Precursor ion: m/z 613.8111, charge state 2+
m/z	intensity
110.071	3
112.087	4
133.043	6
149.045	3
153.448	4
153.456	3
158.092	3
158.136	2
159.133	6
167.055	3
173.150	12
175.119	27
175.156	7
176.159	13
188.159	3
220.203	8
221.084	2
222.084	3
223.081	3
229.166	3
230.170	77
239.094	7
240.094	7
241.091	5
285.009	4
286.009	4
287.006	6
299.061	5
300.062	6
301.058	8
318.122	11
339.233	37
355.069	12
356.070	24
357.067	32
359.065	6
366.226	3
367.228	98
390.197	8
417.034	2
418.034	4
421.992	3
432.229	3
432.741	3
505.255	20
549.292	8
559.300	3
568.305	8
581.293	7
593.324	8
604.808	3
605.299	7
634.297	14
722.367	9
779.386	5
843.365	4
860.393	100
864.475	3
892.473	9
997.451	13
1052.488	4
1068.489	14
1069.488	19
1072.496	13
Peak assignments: 175.119 is y1 +R, 505.255 is y4 +GLC[Carbamidomethyl], 634.297 is y5 +E, 860.393 is y7 +PE, 367.228 is b1 +[TMT6plex]-H, 593.324 is b3 +PE, 722.367 is b4 +E, 779.386 is b5 +G, 390.197 is b5^2, 892.473 is b6 +L, 158.092 is y1-NH3, 318.122 is y2-NH3, 843.365 is y7-NH3, 339.233 is a1, 864.475 is a6, 604.808 is precursor-H2O^2, 605.299 is precursor-NH3^2, 110.071 is immonium H, 112.087 is immonium R-NH3, 133.043 is immonium C(cam), 230.170 is intact tag
Putative IDs:
1) [TMT6plex]-HPEEGLC[Carbamidomethyl]R 99%
Modified residues: a TMT 6/10/11-plex tag on the N-terminus and carbamidomethylation on C7
Explained intensity: 60%
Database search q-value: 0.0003
Residues the ladder does not order: P2-E3

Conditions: The sample was taken from Oceanidesulfovibrio marinus. Proteins were cut into peptides with trypsin. Note that the data were acquired on Q Exactive Plus with HCD fragmentation.